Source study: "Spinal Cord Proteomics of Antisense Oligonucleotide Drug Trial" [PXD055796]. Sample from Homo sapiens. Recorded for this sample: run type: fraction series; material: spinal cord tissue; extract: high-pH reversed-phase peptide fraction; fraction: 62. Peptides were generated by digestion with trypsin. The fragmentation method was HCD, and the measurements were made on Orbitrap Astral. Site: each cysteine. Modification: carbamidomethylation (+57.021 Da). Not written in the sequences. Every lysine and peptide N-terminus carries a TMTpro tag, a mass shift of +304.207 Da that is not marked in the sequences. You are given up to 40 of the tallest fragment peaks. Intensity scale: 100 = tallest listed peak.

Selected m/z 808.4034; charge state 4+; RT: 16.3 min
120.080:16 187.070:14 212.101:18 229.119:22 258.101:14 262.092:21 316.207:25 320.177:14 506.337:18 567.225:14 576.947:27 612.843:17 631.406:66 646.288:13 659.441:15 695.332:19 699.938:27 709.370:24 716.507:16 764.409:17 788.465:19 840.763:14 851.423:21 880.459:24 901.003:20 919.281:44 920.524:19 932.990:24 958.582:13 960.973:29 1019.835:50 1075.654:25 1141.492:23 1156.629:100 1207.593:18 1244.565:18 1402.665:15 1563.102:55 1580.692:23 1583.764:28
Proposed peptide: QVVIDGETCLLDILDTAGQEEYSAMR, about even, 60%; alternatively anything else, about even, 40%
Matched peaks: 631.406 [b3], 1141.492 [y10], 1583.764 [y14]